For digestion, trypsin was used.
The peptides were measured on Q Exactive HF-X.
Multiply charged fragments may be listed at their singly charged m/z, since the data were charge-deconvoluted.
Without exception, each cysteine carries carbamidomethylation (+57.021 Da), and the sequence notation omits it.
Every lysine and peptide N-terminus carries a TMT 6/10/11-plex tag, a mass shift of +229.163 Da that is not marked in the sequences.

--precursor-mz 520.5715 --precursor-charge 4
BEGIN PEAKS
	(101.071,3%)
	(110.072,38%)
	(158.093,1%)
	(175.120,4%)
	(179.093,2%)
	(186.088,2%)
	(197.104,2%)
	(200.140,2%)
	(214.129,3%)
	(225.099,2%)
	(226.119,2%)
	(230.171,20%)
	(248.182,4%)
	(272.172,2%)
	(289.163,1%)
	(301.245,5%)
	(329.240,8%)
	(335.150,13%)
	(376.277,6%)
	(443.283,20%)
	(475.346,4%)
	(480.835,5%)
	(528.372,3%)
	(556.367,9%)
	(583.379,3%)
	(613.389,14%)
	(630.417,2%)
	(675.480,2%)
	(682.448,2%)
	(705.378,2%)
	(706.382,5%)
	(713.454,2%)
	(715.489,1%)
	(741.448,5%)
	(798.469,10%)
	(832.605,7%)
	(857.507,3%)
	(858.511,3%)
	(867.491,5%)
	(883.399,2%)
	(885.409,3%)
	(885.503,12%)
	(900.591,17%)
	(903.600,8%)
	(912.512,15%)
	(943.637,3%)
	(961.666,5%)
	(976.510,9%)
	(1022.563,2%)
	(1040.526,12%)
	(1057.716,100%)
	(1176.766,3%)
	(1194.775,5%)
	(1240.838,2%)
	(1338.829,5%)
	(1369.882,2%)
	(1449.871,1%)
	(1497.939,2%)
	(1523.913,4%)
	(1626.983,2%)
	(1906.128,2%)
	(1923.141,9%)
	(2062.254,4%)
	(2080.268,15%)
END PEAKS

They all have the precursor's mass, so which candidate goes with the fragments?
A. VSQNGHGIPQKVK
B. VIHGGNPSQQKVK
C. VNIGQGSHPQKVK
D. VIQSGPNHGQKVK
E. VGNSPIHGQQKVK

C. How many b and y ions does each candidate match? 7 for A, 5 for B, 16 for C, 5 for D and 5 for E.

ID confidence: 99%
Fragment assignments:
376.277,y1
475.346,y2
832.605,y3
480.835,y4^2
1057.716,y5
1194.775,y6
1338.829,y8
1523.913,y10
329.240,b1
443.283,b2
556.367,b3
613.389,b4
741.448,b5
798.469,b6
885.503,b7
1022.563,b8
943.637,y4-NH3
1449.871,y9-NH3
867.491,b7-H2O
301.245,a1
528.372,a3
713.454,a5
857.507,a7
158.093,GQ-CO internal
186.088,GQ internal
197.104,SH-CO internal
225.099,SH internal
226.119,PQ internal
583.379,PQK internal
682.448,PQKV internal
101.071,imm Q
110.072,imm H
230.171,tag ion
858.511,a7 M+1